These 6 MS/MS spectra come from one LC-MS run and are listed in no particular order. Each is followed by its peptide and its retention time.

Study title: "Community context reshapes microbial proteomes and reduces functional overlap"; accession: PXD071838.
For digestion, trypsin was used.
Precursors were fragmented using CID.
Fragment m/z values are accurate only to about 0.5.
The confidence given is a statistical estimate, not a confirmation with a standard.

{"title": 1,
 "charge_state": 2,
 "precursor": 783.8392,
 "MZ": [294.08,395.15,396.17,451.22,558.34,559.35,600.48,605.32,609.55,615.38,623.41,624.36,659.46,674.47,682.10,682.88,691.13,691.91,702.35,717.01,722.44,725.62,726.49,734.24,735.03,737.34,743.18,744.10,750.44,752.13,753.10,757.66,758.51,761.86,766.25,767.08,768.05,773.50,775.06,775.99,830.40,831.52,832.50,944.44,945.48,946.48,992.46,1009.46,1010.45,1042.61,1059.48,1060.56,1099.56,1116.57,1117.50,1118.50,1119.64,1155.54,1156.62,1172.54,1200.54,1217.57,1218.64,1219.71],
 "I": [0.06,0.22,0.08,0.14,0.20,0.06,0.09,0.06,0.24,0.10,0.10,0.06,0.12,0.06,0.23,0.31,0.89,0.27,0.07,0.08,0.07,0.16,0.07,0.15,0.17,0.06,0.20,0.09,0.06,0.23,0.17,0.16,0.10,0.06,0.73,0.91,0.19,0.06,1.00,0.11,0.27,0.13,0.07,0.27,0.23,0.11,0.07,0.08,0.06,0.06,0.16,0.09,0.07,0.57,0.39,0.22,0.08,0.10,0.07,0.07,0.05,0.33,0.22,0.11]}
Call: VSYTGDNGNTYTM(+15.99)K
Probability: 99%
Peak identities:
  775.06 p-H2O++
  691.13 y12++
  1116.57 y10
  1117.50 y10 iso1
  1217.57 y11
  830.40 y7
  944.44 y8
  609.55 y11++
  395.15 y3
  1218.64 y11 iso1
  558.34 y4
  1059.48 y9
  734.24 y13++
  451.22 b4
  831.52 y7 iso1
  659.46 y5
  1155.54 b11-NH3
  623.41 b6
  1060.56 y9 iso1
  600.48 y11-H2O++
  396.17 y3 iso1
  1009.46 b10
  1172.54 b11
  992.46 b10-NH3
  1099.56 y10-NH3
  1156.62 b11-NH3 iso1
  773.50 y6
  1010.45 b10 iso1
  559.35 y4 iso1
  605.32 b6-H2O
  737.34 b7
  294.08 y2
  1200.54 y11-NH3
Recorded at 26.3 min

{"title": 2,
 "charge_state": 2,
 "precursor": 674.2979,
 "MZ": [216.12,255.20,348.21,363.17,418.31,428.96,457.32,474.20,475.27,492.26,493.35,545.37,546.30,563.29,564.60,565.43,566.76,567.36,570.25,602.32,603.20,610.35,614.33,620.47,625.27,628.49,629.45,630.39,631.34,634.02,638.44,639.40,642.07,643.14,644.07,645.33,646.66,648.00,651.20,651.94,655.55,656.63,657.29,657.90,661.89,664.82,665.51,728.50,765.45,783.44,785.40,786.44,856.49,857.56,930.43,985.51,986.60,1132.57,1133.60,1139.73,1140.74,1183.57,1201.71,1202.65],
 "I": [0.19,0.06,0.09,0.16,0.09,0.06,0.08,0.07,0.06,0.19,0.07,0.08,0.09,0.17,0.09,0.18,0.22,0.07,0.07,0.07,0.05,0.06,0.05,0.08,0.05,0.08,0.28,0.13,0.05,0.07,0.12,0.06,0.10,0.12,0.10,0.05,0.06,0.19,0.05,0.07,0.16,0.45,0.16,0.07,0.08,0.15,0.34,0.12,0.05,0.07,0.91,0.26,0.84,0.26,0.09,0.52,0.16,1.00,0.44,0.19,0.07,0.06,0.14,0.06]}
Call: SQFEAGYM(+15.99)DGVK
Probability: 99%
Peak identities:
  1132.57 y10
  785.40 y7
  856.49 y8
  985.51 y9
  1133.60 y10 iso1
  665.51 p-H2O++
  857.56 y8 iso1
  786.44 y7 iso1
  566.76 y10++
  492.26 b4
  216.12 b2
  565.43 y5
  563.29 b5
  986.60 y9 iso1
  363.17 b3
  728.50 y6
  930.43 b8
  546.30 b5-NH3
  418.31 y4
  620.47 b6
  545.37 b5-H2O
  602.32 b6-H2O
  783.44 b7
  474.20 b4-H2O
  1183.57 b11-H2O
  428.96 y8++
  765.45 b7-H2O
Recorded at 32.6 min

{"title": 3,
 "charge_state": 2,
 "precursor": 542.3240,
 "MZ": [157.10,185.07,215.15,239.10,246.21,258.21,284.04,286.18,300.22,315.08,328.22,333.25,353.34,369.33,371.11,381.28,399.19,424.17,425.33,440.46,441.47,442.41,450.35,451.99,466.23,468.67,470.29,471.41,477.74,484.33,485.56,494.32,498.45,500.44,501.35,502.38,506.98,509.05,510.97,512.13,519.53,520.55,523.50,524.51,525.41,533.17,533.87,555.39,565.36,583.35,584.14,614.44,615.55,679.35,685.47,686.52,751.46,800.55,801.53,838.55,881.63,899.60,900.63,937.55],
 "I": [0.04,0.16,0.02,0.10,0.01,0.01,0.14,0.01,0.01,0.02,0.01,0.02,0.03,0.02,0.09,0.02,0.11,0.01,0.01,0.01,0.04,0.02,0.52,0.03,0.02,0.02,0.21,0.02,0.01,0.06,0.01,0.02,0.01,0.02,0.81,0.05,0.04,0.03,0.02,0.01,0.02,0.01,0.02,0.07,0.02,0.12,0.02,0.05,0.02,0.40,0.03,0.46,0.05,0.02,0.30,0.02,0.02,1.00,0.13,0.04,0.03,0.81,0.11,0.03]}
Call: ALVDALPASVK
Probability: 99%
Peak identities:
  800.55 y8
  899.60 y9
  501.35 y5
  450.35 y9++
  614.44 y6
  583.35 b6
  685.47 y7
  470.29 b5
  185.07 b2
  284.04 b3
  801.53 y8 iso1
  533.17 p-H2O++
  399.19 b4
  900.63 y9 iso1
  484.33 y5-NH3
  555.39 a6
  615.55 y6 iso1
  502.38 y5 iso1
  838.55 b9
  157.10 a2
  506.98 y10++
  937.55 b10
  881.63 y9-H2O
  751.46 b8
  565.36 b6-H2O
  333.25 y3
  686.52 y7 iso1
  381.28 b4-H2O
  471.41 b5 iso1
  246.21 y2
Recorded at 51.1 min

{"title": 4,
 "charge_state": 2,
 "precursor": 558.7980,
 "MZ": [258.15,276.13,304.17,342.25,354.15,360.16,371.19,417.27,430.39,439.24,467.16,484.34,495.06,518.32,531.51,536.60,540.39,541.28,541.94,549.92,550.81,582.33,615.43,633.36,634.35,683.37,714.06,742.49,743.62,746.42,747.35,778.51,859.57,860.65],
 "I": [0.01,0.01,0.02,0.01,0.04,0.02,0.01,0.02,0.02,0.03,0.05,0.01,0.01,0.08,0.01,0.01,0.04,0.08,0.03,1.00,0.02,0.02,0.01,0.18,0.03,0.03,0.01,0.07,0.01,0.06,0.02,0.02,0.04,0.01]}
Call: QELLDTIER
Probability: 99%
Peak identities:
  549.92 p-H2O++
  633.36 y5
  518.32 y4
  746.42 y6
  354.15 b3-NH3
  859.57 y7
  683.37 b6-NH3
  634.35 y5 iso1
  417.27 y3
  304.17 y2
  582.33 b5-NH3
  747.35 y6 iso1
  860.65 y7 iso1
  484.34 b4
Recorded at 49.5 min

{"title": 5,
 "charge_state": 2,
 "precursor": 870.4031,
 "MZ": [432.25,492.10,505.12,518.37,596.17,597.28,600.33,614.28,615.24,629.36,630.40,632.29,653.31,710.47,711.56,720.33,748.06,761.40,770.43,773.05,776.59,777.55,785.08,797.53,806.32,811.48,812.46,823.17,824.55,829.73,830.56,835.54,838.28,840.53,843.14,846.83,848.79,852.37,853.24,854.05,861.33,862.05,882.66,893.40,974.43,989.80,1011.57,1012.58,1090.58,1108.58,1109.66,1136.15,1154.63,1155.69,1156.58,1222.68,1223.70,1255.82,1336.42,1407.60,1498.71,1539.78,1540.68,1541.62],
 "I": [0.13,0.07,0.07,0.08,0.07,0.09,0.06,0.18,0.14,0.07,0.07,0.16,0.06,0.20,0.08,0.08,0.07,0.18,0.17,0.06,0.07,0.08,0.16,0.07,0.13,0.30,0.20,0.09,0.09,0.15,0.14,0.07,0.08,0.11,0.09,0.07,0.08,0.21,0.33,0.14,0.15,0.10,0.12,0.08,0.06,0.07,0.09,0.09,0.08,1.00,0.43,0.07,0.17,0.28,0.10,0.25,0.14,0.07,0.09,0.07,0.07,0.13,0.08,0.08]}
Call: TVDSDNPEATYDTLAK
Probability: 99%
Peak identities:
  1108.58 y10
  1109.66 y10 iso1
  811.48 y7
  1222.68 y11
  710.47 y6
  812.46 y7 iso1
  761.40 y14-H2O++
  614.28 b6-H2O
  770.43 y14++
  632.29 b6
  861.33 p-H2O++
  1223.70 y11 iso1
  432.25 y4
  1539.78 y14
  882.66 y8
  1011.57 y9
  1540.68 y14 iso1
  1090.58 y10-H2O
  518.37 b5
  711.56 y6 iso1
  1407.60 y13-NH3
Recorded at 45.3 min

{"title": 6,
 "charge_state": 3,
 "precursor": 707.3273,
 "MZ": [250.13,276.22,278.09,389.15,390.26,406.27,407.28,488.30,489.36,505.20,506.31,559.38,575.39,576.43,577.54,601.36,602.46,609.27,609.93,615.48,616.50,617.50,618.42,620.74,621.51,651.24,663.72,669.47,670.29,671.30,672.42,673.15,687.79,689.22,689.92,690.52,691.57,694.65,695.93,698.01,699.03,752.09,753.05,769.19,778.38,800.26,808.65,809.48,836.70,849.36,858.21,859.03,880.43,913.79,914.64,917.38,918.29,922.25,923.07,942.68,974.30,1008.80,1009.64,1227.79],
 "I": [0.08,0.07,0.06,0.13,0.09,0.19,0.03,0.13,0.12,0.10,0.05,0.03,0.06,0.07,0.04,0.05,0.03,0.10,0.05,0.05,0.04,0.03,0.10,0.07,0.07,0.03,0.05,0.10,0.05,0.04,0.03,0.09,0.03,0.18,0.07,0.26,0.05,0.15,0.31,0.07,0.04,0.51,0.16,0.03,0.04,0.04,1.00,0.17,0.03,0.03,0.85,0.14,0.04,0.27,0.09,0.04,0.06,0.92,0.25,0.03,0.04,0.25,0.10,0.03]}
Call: NYQVLDFSDGEVHQPDTR
Probability: 99%
Peak identities:
  808.65 y14++
  922.25 y16++
  858.21 y15++
  752.09 y13++
  406.27 b3
  694.65 y12++
  389.15 b3-NH3
  488.30 y4
  505.20 b4
  618.42 b5
  669.47 y17+++
  250.13 a2
  276.22 y2
  620.74 y11++
  278.09 b2
  601.36 b5-NH3
  506.31 b4 iso1
  880.43 b7
  407.28 b3 iso1
Recorded at 54.0 min